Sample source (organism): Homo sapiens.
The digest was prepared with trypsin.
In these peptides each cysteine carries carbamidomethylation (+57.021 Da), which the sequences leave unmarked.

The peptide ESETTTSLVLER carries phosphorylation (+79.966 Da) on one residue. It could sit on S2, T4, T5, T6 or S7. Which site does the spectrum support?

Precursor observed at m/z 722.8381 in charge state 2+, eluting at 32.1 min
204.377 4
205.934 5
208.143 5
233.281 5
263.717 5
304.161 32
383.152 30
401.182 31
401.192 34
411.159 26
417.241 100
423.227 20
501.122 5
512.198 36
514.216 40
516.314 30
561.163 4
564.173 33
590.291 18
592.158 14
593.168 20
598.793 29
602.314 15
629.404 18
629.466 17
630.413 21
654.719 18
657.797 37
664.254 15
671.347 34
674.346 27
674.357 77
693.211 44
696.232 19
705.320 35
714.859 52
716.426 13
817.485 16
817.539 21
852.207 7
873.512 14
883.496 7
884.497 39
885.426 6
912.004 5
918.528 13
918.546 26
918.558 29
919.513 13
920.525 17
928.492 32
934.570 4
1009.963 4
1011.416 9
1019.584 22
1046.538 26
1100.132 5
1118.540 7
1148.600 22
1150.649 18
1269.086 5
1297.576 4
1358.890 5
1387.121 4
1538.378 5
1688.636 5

Localization to S2 is in line with y9 at 1019.584 and y10 at 1148.600; localization to T4 is not. The fragment evidence, y8 at 918.528, y9 at 1019.584 and y10 at 1148.600, agrees with S2 but not with T5. The evidence from y7 at 817.485, y9 at 1019.584 and y10 at 1148.600 fits S2 and not T6. The modification lies on S2, hence ES(+79.97)ETTTSLVLER.

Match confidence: fairly confident
Fragment matches: y2 304.161, y3 417.241, y4 516.314, y5 629.404, y6 716.426, y7 817.485, y8 918.528, y9 1019.584, y10 1148.600